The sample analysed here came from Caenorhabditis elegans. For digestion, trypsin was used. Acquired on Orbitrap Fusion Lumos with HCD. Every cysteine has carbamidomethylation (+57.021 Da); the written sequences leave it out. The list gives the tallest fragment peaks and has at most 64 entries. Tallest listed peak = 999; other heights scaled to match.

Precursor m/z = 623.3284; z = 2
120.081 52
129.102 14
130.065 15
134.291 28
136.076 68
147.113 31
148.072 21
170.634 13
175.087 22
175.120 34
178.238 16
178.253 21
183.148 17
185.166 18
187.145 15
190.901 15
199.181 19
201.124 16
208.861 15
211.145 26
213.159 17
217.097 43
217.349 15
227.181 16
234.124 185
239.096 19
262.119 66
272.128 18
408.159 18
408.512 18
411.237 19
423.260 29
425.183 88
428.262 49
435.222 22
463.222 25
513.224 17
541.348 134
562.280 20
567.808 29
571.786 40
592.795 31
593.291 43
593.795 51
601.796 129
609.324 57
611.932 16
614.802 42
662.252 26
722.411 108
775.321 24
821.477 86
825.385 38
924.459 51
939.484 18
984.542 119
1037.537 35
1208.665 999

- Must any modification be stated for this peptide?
  No, nothing to report.

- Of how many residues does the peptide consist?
  10 residues in total.

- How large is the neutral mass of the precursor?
  Applying (m/z − 1.00728) × 2 yields 1244.642 Da.

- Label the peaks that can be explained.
  234.12 a(2)
984.54 y(8)
722.41 y(6)
425.18 b(3)
821.48 y(7)
136.08 imm Y
262.12 b(2)
609.32 y(5)
120.08 imm F
147.11 y(1)
423.26 y(3)
463.22 IADY internal
408.16 b(3)-NH3
129.10 y(1)-H2O

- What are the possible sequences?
  NFYVIADYLK (99%)

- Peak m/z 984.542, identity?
  The identity of the m/z 984.542 peak is y(8): the last 8 residues (YVIADYLK), charge 1+.

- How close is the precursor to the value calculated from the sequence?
  Referenced to the computed m/z of 623.3293, the error is -1.5 ppm.

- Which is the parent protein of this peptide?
  Probable-ribose 5-phosphate isomerase (rpia-1, P41994), residues 128 to 137.

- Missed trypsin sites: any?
  Missed sites: 0.